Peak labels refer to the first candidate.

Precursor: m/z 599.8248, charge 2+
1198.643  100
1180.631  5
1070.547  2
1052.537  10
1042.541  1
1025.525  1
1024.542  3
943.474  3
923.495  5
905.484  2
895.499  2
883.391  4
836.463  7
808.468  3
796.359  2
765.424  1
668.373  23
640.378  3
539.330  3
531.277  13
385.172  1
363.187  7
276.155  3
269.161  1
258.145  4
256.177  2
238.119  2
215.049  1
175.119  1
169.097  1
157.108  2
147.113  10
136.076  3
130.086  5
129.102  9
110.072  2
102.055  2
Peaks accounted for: y1 147.11 | y2 276.16 | y3 363.19 | y5 531.28 | y9 943.47 | y10 1042.54 | b2 256.18 | b5 539.33 | b6 668.37 | b7 765.42 | b8 836.46 | b9 923.50 | b10 1052.54 | y1-H2O 129.10 | y1-NH3 130.09 | y2-H2O 258.15 | b9-H2O 905.48 | a6 640.38 | a8 808.47 | a9 895.50 | a10 1024.54 | precursor 1198.64 | internal-PA 169.10 | internal-EPAS 385.17 | E immonium 102.06
Call: RVPSVEPASEK
Confidence in the match: near certain, 99%
PTMs: none | Chemical formula: C51H87N15O18 | Calculated mass: 1197.6354 Da | Precursor error: -0.3 ppm | Intensity explained: 89% | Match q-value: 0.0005

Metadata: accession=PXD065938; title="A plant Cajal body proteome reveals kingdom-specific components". The sample under study is from Nicotiana benthamiana. Conditions of this sample: material: leaf; extract: streptavidin-enriched biotinylated proteins; treatment: biotin labelling; method: Q Exactive HF, top7; pooled peak list. Proteins were proteolysed with trypsin. These are deconvoluted peaks, so an ion of higher charge, the precursor included, can appear at its 1+ m/z.